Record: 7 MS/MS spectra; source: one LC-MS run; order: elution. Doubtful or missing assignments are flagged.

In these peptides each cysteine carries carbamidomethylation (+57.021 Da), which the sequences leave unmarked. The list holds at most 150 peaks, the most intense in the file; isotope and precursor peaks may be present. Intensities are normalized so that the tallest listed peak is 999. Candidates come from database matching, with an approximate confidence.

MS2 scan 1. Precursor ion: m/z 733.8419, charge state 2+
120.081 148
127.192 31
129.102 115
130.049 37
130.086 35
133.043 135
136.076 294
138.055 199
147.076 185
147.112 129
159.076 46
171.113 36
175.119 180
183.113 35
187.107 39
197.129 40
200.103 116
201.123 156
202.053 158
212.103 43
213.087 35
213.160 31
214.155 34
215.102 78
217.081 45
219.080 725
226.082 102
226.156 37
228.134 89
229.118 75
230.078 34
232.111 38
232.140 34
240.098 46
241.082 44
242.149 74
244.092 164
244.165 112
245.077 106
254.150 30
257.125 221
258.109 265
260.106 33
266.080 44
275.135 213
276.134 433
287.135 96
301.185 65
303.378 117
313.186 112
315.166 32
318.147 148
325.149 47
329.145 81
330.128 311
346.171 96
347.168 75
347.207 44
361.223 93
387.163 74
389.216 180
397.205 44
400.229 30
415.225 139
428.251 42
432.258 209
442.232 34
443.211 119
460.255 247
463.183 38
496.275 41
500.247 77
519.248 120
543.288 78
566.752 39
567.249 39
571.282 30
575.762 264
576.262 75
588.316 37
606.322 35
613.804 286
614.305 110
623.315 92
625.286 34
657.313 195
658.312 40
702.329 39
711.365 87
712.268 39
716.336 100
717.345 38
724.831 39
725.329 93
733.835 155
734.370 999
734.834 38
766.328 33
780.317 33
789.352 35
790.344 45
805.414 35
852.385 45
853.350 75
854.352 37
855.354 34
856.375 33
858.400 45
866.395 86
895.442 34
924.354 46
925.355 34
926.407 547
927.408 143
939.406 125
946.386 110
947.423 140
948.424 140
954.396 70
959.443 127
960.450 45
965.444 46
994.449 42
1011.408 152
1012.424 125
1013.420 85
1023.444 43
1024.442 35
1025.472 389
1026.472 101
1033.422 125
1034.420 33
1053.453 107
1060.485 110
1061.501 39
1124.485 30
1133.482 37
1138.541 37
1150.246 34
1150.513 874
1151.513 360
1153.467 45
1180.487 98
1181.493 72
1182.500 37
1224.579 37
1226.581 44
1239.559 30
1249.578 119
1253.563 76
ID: LN(deam)GGLGTSM(ox)GCTGPK
Certainty: possible
Competing matches: LNGGLGTSM(ox)GCTGPK with an M+1 precursor, possible
Either deamidation, or the instrument picked a heavier isotope.
Labelled peaks for the first candidate: 147.11 [y1], 244.17 [y2], 301.19 [y3], 853.35 [y8], 954.40 [y9], 229.12 [b2], 129.10 [y1-H2O], 130.09 [y1-NH3], 226.16 [y2-H2O], 789.35 [y8-CH4SO], 947.42 [y10-CH4SO], 325.15 [b4-H2O], 201.12 [a2], 724.83 [parent-H2O²⁺], 733.84 [parent²⁺], 133.04 [imm(C(cam))], 854.35 [y8 M+1], 855.35 [y8 M+2], 948.42 [y10-CH4SO M+1]

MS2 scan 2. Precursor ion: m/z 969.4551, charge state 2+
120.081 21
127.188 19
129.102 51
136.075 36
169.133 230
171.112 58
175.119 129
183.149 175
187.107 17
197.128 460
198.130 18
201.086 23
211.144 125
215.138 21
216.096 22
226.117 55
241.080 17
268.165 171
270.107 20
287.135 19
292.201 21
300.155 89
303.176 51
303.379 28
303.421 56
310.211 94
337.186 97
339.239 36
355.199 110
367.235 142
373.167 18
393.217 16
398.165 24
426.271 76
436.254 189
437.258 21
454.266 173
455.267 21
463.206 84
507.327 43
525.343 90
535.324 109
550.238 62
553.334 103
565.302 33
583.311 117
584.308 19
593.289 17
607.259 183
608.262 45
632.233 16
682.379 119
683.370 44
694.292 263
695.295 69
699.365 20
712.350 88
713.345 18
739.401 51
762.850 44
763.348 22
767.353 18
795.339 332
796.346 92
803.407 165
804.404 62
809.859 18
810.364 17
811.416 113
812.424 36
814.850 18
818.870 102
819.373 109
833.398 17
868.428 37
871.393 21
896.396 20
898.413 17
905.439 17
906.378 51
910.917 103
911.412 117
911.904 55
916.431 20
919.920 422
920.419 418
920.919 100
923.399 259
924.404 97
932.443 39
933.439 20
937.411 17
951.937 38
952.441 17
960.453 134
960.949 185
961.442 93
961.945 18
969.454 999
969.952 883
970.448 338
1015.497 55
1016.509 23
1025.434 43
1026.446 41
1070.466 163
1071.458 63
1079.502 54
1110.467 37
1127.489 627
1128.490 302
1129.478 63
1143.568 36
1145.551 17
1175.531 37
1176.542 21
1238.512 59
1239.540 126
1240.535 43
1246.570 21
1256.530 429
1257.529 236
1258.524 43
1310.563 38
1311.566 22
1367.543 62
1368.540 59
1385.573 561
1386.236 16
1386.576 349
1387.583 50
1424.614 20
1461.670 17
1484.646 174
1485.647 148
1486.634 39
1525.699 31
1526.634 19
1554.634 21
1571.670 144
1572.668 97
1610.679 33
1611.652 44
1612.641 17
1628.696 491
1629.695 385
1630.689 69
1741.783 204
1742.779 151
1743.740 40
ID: VAEITNACFEPANQM(ox)VK
Certainty: likely
Labelled peaks: 393.22 [y3], 803.41 [y7], 932.44 [y8], 1079.50 [y9], 1239.54 [y10], 1310.56 [y11], 1424.61 [y12], 1525.70 [y13], 919.92 [y16²⁺], 171.11 [b2], 300.16 [b3], 699.37 [b7], 129.10 [y1-H2O], 739.40 [y7-CH4SO], 1461.67 [y13-CH4SO], 910.92 [y16-H2O²⁺], 960.45 [parent-H2O²⁺], 960.95 [parent-NH3²⁺], 969.45 [parent²⁺], 120.08 [imm(F)], 804.40 [y7 M+1], 911.41 [y16-H2O²⁺ M+1], 920.42 [y16²⁺ M+1], 920.92 [y16²⁺ M+2], 933.44 [y8 M+1], 961.44 [parent-NH3²⁺ M+1], 961.95 [parent-NH3²⁺ M+2], 969.95 [parent²⁺ M+1], 970.45 [parent²⁺ M+2], 1240.54 [y10 M+1], 1311.57 [y11 M+1]

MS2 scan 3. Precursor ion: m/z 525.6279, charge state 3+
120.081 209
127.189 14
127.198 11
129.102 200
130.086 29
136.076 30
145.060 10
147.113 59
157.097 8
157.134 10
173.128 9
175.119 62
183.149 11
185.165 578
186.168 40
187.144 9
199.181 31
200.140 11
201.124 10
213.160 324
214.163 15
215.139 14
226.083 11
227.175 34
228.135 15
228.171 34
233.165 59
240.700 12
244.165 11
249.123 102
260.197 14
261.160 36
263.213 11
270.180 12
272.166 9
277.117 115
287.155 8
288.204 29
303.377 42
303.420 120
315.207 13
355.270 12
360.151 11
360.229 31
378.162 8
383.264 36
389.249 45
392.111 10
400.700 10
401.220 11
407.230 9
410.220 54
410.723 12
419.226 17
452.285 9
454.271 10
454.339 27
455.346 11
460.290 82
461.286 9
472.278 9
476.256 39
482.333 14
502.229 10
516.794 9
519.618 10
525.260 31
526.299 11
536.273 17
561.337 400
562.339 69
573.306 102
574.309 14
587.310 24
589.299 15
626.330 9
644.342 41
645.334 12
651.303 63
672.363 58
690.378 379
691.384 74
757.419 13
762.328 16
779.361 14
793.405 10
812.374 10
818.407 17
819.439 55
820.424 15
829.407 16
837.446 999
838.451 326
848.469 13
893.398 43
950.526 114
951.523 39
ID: VKLLVQNQDEM(ox)LK with an M+1 precursor
Certainty: possible
Competing matches: VKLLVQNQDEM(ox)IK with an M+1 precursor, unlikely
Leucine and isoleucine cannot be told apart here.
Labelled peaks for the first candidate: 147.11 [y1], 260.20 [y2], 407.23 [y3], 536.27 [y4], 651.30 [y5], 779.36 [y6], 893.40 [y7], 228.17 [b2], 454.34 [b4], 129.10 [y1-H2O], 130.09 [y1-NH3], 472.28 [y4-CH4SO], 762.33 [y6-NH3], 829.41 [y7-CH4SO], 502.23 [y8-H2O²⁺], 389.25 [b7-H2O²⁺], 519.62 [parent-NH3³⁺], 455.35 [b4 M+1]

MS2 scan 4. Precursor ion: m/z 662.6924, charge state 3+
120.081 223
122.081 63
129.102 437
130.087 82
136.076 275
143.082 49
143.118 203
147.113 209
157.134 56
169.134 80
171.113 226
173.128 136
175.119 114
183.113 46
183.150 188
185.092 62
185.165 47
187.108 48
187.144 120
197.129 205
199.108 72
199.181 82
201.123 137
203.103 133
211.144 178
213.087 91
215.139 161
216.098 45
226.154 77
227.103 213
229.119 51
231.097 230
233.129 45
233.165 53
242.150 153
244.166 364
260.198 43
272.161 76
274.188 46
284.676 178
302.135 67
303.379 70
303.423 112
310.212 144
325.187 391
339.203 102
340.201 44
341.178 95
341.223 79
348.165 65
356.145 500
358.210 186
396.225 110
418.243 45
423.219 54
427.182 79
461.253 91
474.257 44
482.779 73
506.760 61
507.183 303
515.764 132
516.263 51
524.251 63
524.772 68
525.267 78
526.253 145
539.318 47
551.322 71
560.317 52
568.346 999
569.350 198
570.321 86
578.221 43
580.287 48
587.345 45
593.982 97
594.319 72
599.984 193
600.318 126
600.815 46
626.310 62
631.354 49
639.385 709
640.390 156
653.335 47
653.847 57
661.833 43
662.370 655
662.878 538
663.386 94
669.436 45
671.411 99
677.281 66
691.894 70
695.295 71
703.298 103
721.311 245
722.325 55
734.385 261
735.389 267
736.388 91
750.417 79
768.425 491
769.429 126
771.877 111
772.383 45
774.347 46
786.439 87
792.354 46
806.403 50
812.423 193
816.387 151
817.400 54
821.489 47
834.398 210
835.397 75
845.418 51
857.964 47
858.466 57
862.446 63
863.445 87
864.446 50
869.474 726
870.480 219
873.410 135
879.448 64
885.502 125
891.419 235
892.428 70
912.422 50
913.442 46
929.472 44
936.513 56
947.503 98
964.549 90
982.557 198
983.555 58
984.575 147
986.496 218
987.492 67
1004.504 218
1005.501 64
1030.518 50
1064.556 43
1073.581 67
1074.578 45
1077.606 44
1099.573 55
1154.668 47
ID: no peptide assigned

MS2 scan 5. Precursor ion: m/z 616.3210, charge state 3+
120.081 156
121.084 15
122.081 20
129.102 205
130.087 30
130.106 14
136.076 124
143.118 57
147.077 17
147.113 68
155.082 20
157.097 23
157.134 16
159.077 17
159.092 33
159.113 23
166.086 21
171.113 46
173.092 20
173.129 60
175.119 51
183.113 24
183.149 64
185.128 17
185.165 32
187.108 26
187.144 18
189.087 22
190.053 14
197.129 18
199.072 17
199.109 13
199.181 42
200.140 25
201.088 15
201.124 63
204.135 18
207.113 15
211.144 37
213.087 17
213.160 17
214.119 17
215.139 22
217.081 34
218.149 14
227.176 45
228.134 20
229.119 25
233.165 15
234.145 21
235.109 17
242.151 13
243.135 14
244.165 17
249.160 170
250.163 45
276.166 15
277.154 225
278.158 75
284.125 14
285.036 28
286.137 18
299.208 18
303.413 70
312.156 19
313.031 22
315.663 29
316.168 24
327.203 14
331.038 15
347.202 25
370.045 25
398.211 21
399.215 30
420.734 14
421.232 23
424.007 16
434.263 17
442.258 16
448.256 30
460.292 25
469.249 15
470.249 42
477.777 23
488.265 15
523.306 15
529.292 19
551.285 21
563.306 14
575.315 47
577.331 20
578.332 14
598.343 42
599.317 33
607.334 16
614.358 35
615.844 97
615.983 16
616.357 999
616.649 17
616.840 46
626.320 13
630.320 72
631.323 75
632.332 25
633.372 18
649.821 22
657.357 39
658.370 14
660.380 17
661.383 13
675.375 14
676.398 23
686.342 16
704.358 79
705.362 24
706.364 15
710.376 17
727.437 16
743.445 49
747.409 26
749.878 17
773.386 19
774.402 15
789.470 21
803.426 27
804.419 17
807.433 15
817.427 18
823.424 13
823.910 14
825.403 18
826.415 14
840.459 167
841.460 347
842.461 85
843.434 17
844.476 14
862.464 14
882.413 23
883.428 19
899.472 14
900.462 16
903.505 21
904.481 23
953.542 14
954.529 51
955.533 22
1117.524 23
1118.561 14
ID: GVGIISEGTETVEDIATR
Certainty: probable
Formula: C77H131N21O31 | Monoisotopic mass: 1845.9320 Da
Labelled peaks: 175.12 [y1], 276.17 [y2], 347.20 [y3], 460.29 [y4], 575.32 [y5], 704.36 [y6], 803.43 [y7], 904.48 [y8], 817.43 [y15²⁺], 157.10 [b2], 214.12 [b3], 327.20 [b4], 686.34 [y6-H2O], 129.10 [a2], 299.21 [a4], 130.11 [a2 M+1], 705.36 [y6 M+1], 706.36 [y6 M+2]

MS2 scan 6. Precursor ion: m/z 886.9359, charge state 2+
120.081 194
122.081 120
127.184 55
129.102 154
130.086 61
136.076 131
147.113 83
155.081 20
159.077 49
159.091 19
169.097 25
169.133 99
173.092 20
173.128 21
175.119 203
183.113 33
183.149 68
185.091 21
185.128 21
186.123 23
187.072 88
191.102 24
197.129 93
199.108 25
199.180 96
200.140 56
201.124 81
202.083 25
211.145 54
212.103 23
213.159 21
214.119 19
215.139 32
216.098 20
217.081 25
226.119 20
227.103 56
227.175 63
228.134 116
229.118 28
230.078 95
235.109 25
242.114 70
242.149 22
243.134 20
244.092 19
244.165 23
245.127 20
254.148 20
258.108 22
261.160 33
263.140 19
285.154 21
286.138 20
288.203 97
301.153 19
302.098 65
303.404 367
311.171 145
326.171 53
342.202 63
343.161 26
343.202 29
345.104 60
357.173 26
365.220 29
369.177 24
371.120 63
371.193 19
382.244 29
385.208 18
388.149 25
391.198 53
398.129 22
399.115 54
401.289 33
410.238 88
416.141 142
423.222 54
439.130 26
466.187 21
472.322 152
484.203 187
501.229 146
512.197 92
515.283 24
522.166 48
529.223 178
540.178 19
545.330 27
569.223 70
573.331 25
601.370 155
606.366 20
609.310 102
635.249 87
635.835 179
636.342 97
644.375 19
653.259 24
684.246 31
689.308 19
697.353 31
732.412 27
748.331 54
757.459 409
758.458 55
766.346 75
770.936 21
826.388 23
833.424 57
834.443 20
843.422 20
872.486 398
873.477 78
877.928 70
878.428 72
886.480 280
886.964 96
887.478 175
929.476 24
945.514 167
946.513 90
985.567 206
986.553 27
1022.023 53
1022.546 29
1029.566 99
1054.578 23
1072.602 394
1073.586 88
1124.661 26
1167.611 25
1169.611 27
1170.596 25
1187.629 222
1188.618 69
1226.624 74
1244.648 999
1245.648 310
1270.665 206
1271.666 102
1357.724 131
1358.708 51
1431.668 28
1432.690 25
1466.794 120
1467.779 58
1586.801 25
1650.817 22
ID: ADDNLGDSLDGVEALIR
Certainty: confident
Formula: C73H121N21O30 | Monoisotopic mass: 1771.8588 Da
Labelled peaks: 175.12 [y1], 288.20 [y2], 401.29 [y3], 472.32 [y4], 601.37 [y5], 757.46 [y7], 872.49 [y8], 985.57 [y9], 1072.60 [y10], 1187.63 [y11], 1244.65 [y12], 1357.72 [y13], 1586.80 [y15], 187.07 [b2], 302.10 [b3], 416.14 [b4], 529.22 [b5], 1054.58 [y10-H2O], 1169.61 [y11-H2O], 1170.60 [y11-NH3], 1226.62 [y12-H2O], 398.13 [b4-H2O], 399.12 [b4-NH3], 512.20 [b5-NH3], 569.22 [b6-NH3], 684.25 [b7-NH3], 159.08 [a2], 388.15 [a4], 501.23 [a5], 877.93 [parent-H2O²⁺], 173.13 [int SL-CO], 183.11 [int SL-H2O], 185.13 [int AL], 199.18 [int LI-CO], 200.14 [int NL-CO], 201.12 [int SL], 202.08 [int DN-CO], 227.18 [int LI], 228.13 [int NL], 229.12 [int LD], 230.08 [int DN], 285.15 [int NLG], 286.14 [int LGD], 343.16 [int DNL], 345.10 [int DDN], 385.21 [int LDGV], 758.46 [y7 M+1], 878.43 [parent-H2O²⁺ M+1], 1245.65 [y12 M+1]

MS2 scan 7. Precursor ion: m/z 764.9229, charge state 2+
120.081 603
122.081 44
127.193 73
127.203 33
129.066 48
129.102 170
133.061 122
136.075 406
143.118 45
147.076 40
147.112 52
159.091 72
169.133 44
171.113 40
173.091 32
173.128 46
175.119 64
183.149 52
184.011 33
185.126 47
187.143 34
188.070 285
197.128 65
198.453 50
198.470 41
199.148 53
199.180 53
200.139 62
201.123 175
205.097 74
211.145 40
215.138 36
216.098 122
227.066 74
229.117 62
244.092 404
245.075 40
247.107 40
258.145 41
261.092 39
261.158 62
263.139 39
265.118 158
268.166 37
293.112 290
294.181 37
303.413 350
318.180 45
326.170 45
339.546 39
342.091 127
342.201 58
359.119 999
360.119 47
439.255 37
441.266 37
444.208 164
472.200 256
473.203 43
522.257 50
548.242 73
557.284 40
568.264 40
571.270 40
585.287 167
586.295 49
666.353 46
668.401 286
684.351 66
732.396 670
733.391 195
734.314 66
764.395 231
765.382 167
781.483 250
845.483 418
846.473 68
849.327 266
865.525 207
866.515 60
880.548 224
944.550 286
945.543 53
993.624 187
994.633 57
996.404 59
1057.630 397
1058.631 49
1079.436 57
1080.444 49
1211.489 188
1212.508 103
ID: DQDILVLPLDLM(ox)K
Certainty: confident
Formula: C68H117N15O22S | Monoisotopic mass: 1527.8218 Da
Labelled peaks: 147.11 [y1], 522.26 [y4], 732.40 [y6], 845.48 [y7], 944.55 [y8], 1057.63 [y9], 244.09 [b2], 359.12 [b3], 472.20 [b4], 585.29 [b5], 684.35 [b6], 129.10 [y1-H2O], 668.40 [y6-CH4SO], 781.48 [y7-CH4SO], 880.55 [y8-CH4SO], 227.07 [b2-NH3], 342.09 [b3-NH3], 568.26 [b5-NH3], 666.35 [b6-H2O], 216.10 [a2], 444.21 [a4], 326.17 [int PLD], 342.20 [int DIL], 439.26 [int LPLD], 441.27 [int DILV], 360.12 [b3 M+1], 473.20 [b4 M+1], 586.30 [b5 M+1], 1058.63 [y9 M+1]

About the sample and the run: Protease for the digest: trypsin. Fragmentation type: HCD.